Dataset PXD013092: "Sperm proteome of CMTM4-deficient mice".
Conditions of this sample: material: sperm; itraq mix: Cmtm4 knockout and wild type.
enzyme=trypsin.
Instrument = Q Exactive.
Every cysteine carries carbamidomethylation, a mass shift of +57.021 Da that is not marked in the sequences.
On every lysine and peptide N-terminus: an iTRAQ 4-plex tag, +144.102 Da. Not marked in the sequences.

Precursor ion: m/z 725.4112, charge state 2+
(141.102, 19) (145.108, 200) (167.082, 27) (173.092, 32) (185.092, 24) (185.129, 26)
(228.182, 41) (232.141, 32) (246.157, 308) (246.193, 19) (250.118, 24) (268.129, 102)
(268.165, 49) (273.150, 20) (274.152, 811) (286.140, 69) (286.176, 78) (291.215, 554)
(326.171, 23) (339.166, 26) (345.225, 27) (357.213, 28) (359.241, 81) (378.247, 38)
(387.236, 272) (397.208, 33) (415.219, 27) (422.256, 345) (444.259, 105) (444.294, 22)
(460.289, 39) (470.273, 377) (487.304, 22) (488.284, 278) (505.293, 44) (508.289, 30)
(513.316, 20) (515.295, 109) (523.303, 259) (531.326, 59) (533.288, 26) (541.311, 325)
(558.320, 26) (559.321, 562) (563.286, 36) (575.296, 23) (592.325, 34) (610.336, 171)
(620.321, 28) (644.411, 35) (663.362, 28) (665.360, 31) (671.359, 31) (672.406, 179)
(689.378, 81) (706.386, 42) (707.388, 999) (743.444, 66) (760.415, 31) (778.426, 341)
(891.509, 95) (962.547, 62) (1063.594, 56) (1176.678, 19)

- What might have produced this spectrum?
  EITALAPSTMK
ID confidence: very strong

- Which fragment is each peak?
  - 707.388: y5
- 274.152: b1
- 559.321: b4
- 291.215: y1
- 470.273: b3-18
- 422.256: y2
- 778.426: y6
- 541.311: b4-18
- 246.157: a1
- 488.284: b3
- 387.236: b2
- 523.303: y3
- 145.108: tag ion
- 672.406: b5
- 610.336: y4
- 268.129: internal PST-18
- 891.509: y7
- 689.378: y5-18
- 359.241: a2
- 286.176: internal ITA
- 286.140: internal PST
- 743.444: b6
- 962.547: y8
- 531.326: a4
- 1063.594: y9
- 268.165: internal ITA-18
- 505.293: y3-18
- 460.289: a3
- 644.411: a5
- 592.325: y4-18
- 173.092: internal TA
- 760.415: y6-18
- 357.213: internal TALA
- 167.082: internal PS-18
- 185.129: internal AL
- 185.092: internal PS
- 1176.678: y10